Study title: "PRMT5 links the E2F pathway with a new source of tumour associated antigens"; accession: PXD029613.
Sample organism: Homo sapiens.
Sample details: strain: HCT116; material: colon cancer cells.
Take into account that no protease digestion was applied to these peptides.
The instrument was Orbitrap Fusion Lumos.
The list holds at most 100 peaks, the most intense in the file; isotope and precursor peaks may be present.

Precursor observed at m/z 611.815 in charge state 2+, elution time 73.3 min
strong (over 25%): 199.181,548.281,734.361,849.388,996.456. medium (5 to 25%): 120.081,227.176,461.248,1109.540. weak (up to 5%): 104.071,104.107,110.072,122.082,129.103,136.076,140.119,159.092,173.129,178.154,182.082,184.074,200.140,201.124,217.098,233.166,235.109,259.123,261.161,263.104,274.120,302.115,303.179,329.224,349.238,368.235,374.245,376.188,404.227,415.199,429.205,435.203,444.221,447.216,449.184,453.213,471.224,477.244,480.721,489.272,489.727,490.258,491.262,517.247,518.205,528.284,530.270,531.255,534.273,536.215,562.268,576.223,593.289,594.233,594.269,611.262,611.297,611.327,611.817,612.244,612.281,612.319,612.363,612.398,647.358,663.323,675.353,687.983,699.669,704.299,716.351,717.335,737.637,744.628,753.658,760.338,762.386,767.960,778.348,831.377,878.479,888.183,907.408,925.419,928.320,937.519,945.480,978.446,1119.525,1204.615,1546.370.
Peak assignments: 303.179 -> y3 +GRA, 404.227 -> y4 +T, 461.248 -> y5 +G, 548.281 -> y6 +S, 734.361 -> y7 +W, 849.388 -> y8 +D, 996.456 -> y9 +F, 1109.540 -> y10 +L, 227.176 -> b2 +LL, 374.245 -> b3 +F, 489.272 -> b4 +D, 675.353 -> b5 +W, 762.386 -> b6 +S, 444.221 -> y5-17, 530.270 -> y6-18, 531.255 -> y6-17, 716.351 -> y7-18, 717.335 -> y7-17, 831.377 -> y8-18, 978.446 -> y9-18, 489.727 -> y9-18^2+, 199.181 -> a2, 647.358 -> a5, 611.817 -> parent^2+, 233.166 -> internal LF-28, 235.109 -> internal FD-28, 261.161 -> internal LF, 263.104 -> internal FD, 274.120 -> internal WS, 302.115 -> internal DW, 376.188 -> internal LFD, 449.184 -> internal FDW, 536.215 -> internal FDWS, 562.268 -> internal LFDW, 120.081 -> imm F, 159.092 -> imm W
Candidate: LLFDWSGTGRA 0.99
Chemical formula: C56H83N15O16
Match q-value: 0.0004
From protein: UL16-binding protein 3 (ULBP3, Q9BZM4)
Taxon: Homo sapiens
Residues whose order the peaks leave open: G9-A11